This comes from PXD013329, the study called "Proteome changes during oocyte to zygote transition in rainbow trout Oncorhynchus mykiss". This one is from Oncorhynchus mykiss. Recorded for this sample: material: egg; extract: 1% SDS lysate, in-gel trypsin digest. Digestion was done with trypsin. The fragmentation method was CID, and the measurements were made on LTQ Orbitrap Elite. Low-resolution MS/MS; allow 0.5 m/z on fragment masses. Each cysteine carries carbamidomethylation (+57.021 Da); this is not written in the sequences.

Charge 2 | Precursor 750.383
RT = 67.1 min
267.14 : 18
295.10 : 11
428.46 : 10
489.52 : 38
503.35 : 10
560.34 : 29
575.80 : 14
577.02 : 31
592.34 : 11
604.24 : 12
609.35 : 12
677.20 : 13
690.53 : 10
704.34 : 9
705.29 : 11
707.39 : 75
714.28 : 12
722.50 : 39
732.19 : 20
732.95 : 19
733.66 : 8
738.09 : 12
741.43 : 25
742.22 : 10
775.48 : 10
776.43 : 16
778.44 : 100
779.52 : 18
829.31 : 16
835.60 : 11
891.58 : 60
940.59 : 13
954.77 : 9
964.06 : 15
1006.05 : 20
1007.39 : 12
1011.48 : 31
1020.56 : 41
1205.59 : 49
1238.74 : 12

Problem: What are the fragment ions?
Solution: a2 (267.14) | b2 (295.10) | y5 (560.34) | b5-NH3 (592.34) | b5 (609.35) | b6-H2O (704.34) | b6-NH3 (705.29) | y6 (707.39) | b6 (722.50) | p-H2O 2+ (741.43) | b7-H2O (775.48) | b7-NH3 (776.43) | y7 (778.44) | y7 isotope (779.52) | y8 (891.58) | b8 (940.59) | b9 (1011.48) | y9 (1020.56) | y11 (1205.59) | b11 (1238.74)

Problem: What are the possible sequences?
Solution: FFGQEIAFANIDK (very high)